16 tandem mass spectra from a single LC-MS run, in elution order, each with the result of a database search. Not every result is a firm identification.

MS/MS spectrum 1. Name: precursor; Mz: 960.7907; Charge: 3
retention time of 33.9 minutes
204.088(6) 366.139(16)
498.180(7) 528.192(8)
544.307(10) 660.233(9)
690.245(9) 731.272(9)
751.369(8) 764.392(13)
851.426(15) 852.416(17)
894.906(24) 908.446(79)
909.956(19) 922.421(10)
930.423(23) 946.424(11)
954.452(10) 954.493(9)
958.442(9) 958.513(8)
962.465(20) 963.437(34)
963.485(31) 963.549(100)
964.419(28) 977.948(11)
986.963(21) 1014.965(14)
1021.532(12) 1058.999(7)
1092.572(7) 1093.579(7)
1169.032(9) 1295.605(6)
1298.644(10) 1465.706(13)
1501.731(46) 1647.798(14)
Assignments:
ion	m/z
y6	544.307
y8	764.392
y9	851.426
b19^2	894.906
y10	908.446
b20^2	930.423
b21-H2O^2	977.948
b21^2	986.963
y11	1021.532
b23^2	1058.999
y12	1092.572
y12 13C	1093.579
b25^2	1169.032
b28^2	1295.605
Ranking:
1. QSTQTSHGLSAASSSSGDVALGSGYGPVSGK - possible

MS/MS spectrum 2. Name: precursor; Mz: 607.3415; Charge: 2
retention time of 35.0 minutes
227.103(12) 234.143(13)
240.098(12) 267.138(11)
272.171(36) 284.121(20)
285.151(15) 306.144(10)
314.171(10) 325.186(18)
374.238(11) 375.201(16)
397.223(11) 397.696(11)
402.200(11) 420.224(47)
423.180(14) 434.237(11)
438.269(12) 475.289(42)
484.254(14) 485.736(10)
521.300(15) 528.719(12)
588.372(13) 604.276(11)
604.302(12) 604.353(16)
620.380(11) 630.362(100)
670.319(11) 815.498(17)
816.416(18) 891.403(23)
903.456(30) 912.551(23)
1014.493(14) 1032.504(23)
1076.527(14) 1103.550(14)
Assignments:
ion	m/z
b3-H2O	284.121
y3	374.238
y4	475.289
y5	588.372
y7	815.498
y8	912.551
Ranking:
1. AETPNLLTVQK - confident
Formula: C53H92N14O18; Share of listed intensity explained: 17%

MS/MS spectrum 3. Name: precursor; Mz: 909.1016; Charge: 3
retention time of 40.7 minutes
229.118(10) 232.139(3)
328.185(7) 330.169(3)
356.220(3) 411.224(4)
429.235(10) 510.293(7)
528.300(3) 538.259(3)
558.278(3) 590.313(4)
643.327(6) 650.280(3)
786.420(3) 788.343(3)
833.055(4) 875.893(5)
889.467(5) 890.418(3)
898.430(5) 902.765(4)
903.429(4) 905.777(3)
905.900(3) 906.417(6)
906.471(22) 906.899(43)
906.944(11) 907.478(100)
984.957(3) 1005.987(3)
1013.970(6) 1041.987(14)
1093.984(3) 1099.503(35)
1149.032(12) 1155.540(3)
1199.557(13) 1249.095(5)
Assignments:
ion	m/z
b2	229.118
b3	328.185
int(EVT)	330.169
b4-H2O	411.224
b4	429.235
b5-H2O	510.293
b5	528.300
y10^2	590.313
b6	643.327
p-NH3^3	903.429
y16^2	984.957
y18^2	1041.987
y19^2	1099.503
y20^2	1149.032
b11-H2O	1155.540
y21^2	1199.557
y22^2	1249.095
Ranking:
1. VEVTVDGGETWNVC[Carbamidomethyl]ALDHQEKPNK - probable
Formula: C116H181N33O41S; Share of listed intensity explained: 37%

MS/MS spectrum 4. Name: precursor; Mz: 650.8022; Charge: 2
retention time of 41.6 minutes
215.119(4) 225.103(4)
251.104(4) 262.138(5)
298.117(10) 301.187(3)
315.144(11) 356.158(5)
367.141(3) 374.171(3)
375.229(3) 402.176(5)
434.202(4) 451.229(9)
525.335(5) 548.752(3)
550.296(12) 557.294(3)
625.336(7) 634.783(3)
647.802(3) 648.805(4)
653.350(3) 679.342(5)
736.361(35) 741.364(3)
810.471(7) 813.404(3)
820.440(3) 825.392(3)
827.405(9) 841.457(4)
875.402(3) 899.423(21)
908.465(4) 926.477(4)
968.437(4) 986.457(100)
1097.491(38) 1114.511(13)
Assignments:
ion	m/z
int(SY)	251.104
b2-NH3	298.117
b2	315.144
b3	402.176
y3-NH3	434.202
y3	451.229
y9-H2O^2	548.752
y4	550.296
y5	679.342
y6	736.361
y7	899.423
y8-H2O	968.437
y8	986.457
y9-NH3	1097.491
y9	1114.511
Ranking:
1. WQSYGEVFER - confident
Formula: C60H81N15O18; Share of listed intensity explained: 73%

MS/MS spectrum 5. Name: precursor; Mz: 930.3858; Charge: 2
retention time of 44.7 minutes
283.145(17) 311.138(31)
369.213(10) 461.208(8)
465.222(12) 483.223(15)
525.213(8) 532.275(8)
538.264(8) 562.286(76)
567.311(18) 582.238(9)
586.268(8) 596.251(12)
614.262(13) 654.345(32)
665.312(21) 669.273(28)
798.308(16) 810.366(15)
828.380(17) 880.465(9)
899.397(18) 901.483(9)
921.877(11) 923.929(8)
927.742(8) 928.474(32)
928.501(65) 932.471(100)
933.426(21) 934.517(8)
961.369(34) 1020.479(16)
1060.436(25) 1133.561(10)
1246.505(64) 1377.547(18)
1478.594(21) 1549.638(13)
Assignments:
ion	m/z
a2	283.145
b2	311.138
b4	483.223
y4	525.213
y5	582.238
a5	586.268
b5-H2O	596.251
b5	614.262
y6	669.273
y7	798.308
b8	899.397
p-NH3^2	921.877
y8	961.369
y9	1060.436
y11	1246.505
y12	1377.547
y13	1478.594
y14	1549.638
Ranking:
1. YFATMGEVYESGC[Carbamidomethyl]MSK - confident
Formula: C80H118N18O27S3; Share of listed intensity explained: 42%

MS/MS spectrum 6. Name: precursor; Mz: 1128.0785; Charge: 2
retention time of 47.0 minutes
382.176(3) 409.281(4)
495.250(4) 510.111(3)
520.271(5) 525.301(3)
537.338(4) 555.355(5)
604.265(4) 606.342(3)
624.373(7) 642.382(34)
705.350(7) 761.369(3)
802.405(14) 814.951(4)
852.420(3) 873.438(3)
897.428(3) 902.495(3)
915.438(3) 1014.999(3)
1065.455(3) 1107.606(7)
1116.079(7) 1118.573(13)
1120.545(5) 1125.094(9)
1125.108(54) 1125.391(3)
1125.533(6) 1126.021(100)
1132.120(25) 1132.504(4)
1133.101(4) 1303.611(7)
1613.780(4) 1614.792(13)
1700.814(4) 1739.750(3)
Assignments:
ion	m/z
b4-H2O	409.281
b5-H2O	537.338
b5	555.355
y5	604.265
b6-H2O	624.373
b6	642.382
y19^2	1014.999
y15	1613.780
y16	1700.814
Ranking:
1. LLTVQSPPSQGETSLIDEANR - possible

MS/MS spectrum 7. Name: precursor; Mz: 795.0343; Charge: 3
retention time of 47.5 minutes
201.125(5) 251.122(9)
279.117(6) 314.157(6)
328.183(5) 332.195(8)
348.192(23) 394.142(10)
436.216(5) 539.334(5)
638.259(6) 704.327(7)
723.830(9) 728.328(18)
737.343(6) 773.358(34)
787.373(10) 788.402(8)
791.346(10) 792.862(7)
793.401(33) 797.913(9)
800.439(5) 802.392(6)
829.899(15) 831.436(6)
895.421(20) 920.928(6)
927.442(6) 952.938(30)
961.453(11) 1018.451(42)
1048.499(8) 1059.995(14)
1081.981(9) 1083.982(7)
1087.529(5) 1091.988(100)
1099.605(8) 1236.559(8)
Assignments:
ion	m/z
b2	201.125
int(FM-CO)	251.122
int(FM)	279.117
y3	332.195
b3	348.192
int(FMD)	394.142
y12^2	723.830
y18^3	728.328
y13^2	773.358
y14^2	829.899
y15^2	895.421
b16^2	952.938
y17^2	1018.451
b9-H2O	1048.499
y18-CH4SO^2	1059.995
y18^2	1091.988
Ranking:
1. TVFMDMLVEQTHHM[Oxidation]STFNAK - probable
Formula: C103H159N27O32S3; Share of listed intensity explained: 64%

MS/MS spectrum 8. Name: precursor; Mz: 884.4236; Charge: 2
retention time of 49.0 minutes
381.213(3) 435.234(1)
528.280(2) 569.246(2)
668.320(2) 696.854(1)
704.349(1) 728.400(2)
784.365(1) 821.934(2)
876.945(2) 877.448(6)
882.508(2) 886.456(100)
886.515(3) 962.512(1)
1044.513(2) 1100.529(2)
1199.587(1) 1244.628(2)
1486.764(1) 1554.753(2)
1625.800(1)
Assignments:
ion	m/z
y3	381.213
y4	528.280
b5	569.246
b6	668.320
y13^2	704.349
y14^2	784.365
y10	1100.529
y11	1199.587
Ranking:
1. SLC[Carbamidomethyl]HAVSDAEGIFSFK - probable
Formula: C78H118N20O25S; Share of listed intensity explained: 9%

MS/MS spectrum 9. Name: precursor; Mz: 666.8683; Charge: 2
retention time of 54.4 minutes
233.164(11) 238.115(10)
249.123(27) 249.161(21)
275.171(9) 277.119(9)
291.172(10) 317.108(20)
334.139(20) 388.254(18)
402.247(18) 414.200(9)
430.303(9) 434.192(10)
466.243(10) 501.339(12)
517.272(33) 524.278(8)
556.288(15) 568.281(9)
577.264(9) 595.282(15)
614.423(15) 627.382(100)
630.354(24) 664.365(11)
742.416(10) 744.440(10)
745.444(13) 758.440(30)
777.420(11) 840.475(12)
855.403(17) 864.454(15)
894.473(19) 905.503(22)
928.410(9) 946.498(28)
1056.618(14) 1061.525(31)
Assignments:
ion	m/z
a2	249.123
y2	275.171
b2	277.119
b3	334.139
y3	388.254
y4	501.339
y5	614.423
y9	1056.618
Ranking:
1. FEGAQWLLIQK - confident
Formula: C64H97N15O16; Share of listed intensity explained: 18%

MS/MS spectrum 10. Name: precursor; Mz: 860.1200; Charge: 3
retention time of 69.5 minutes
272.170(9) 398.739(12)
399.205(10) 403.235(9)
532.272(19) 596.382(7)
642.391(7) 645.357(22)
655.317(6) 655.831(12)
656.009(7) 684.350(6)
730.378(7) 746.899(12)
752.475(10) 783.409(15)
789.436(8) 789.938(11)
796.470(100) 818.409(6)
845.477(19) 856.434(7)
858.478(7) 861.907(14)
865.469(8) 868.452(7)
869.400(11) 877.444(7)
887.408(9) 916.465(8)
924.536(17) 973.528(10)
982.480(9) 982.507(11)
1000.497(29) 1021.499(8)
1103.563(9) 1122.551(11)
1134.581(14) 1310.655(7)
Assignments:
ion	m/z
y2	272.170
y8^2	398.739
y6	642.391
b8-H2O	655.317
y16^2	789.938
y8	796.470
b10-H2O	869.400
b10	887.408
y9	924.536
y20-NH3^2	973.528
b11-H2O	982.480
b11	1000.497
b14	1310.655
Ranking:
1. DGLGSSVGDVLPNVGSSLQPGGSLLPR - probable
Formula: C110H184N32O39; Share of listed intensity explained: 46%

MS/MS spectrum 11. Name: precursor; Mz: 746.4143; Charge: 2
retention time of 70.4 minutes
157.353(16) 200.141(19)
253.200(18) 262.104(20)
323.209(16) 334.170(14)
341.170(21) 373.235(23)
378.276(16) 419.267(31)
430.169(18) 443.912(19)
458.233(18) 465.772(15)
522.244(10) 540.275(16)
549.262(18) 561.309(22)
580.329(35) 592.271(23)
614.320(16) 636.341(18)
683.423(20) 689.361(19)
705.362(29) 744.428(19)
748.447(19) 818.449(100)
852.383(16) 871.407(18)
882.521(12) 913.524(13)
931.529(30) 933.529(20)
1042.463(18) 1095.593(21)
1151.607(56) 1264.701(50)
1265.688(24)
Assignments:
ion	m/z
a2	200.141
b3-H2O	323.209
b5	561.309
y6	592.271
y7	705.362
y8	818.449
y9-H2O	913.524
y9	931.529
y11	1151.607
y12	1264.701
Ranking:
1. NLLGYILLAGEGMK - probable
Formula: C68H114N16O19S; Share of listed intensity explained: 39%

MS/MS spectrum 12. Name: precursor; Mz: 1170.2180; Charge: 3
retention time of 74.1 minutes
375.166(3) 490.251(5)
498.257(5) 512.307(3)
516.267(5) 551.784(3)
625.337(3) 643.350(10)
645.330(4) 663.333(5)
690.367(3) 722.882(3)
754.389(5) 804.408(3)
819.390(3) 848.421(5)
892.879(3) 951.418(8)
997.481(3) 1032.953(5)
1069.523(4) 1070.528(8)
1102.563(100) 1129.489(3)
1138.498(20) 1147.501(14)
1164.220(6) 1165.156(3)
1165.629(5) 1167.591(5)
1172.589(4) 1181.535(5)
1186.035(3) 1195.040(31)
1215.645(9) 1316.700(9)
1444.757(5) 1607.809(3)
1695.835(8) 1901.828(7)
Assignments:
ion	m/z
y4	490.251
b5-H2O	498.257
b5	516.267
y10^2	551.784
b6-H2O	645.330
b6	663.333
y6	690.367
y13^2	722.882
y14^2	804.408
b8-H2O	819.390
y10	1102.563
p-H2O^3	1164.220
b12	1181.535
y11	1215.645
y12	1316.700
y13	1444.757
y14	1607.809
b18	1901.828
Ranking:
1. TVSDIFSSGTGEFDETEVYQTIPSDLSIDVEK - probable
Formula: C153H234N34O60; Share of listed intensity explained: 54%

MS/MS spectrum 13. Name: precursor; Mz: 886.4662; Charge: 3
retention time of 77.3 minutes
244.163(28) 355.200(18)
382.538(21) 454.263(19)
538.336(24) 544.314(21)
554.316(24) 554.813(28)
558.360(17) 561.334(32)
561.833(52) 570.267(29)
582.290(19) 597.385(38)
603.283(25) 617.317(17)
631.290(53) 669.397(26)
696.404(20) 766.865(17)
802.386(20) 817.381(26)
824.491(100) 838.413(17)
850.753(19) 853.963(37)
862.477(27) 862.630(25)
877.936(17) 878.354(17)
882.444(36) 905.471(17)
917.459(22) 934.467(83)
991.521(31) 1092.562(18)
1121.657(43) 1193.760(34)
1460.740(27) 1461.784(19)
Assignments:
ion	m/z
y2	244.163
int(PTVG)	355.200
int(PTVGV)	454.263
y5-NH3	554.316
y11^2	561.334
int(PSSMLS)	603.283
b7-H2O	817.381
y8	824.491
y17-NH3^2	853.963
y17^2	862.477
b8	934.467
y11	1121.657
Ranking:
1. YGVWESLVPSSMLSPTVGVPDIVPK - possible

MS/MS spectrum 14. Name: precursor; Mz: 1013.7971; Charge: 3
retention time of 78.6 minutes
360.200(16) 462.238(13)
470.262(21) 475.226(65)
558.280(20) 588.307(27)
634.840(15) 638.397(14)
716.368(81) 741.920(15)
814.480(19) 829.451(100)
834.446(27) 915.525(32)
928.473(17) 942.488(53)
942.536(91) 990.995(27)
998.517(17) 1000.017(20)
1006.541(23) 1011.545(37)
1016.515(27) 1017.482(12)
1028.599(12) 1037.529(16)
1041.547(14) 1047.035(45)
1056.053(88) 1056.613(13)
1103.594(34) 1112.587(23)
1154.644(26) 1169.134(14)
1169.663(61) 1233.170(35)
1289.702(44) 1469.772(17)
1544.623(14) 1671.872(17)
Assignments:
ion	m/z
y6-H2O^2	360.200
y7	834.446
y9	1006.541
b13	1544.623
Ranking:
1. QNDQNDDVFSFFSPSFSAATPSTLFNR - possible

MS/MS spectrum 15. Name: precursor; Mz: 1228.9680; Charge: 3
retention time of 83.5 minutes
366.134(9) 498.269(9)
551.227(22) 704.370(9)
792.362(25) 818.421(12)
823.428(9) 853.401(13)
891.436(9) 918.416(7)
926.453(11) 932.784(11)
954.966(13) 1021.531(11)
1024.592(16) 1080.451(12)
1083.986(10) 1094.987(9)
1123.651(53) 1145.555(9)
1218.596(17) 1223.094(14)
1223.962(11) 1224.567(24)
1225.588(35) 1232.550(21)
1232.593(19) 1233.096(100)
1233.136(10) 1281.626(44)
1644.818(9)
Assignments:
ion	m/z
y4	551.227
y6	792.362
y7	891.436
y16^2	954.966
b9	1024.592
b10	1123.651
y21-NH3^2	1224.567
y21^2	1233.096
y22^2	1281.626
y14	1644.818
Ranking:
1. ALQQPLM[Oxidation]LIVPDVQDVYTPLETDVVVQLSEC[Carbamidomethyl]R - probable
Formula: C162H266N40O53S2; Share of listed intensity explained: 54%

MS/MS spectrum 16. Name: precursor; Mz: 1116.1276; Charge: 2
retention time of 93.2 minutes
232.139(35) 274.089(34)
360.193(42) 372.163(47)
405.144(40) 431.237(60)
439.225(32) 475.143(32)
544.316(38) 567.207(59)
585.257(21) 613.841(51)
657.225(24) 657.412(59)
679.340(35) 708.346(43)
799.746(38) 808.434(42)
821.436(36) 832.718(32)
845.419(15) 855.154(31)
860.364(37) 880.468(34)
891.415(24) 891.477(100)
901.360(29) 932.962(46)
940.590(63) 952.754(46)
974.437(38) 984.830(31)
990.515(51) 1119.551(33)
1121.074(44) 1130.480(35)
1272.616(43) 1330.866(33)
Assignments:
ion	m/z
y3	360.193
y4	431.237
y5	544.316
y6	657.412
b8	891.477
y9	940.590
Ranking:
1. AFFNQVIALSEAGLLLLANAR - probable
Formula: C103H167N27O28; Share of listed intensity explained: 24%

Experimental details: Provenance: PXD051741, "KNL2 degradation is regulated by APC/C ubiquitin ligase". Sample from Arabidopsis thaliana. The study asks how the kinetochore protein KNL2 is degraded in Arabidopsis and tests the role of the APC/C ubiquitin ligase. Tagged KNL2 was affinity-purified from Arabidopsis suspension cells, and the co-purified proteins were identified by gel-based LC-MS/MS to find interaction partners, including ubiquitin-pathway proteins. Sample details: extract: IgG bead affinity purification, in-gel tryptic digest. Protease for the digest: trypsin. For these measurements the instrument was maXis.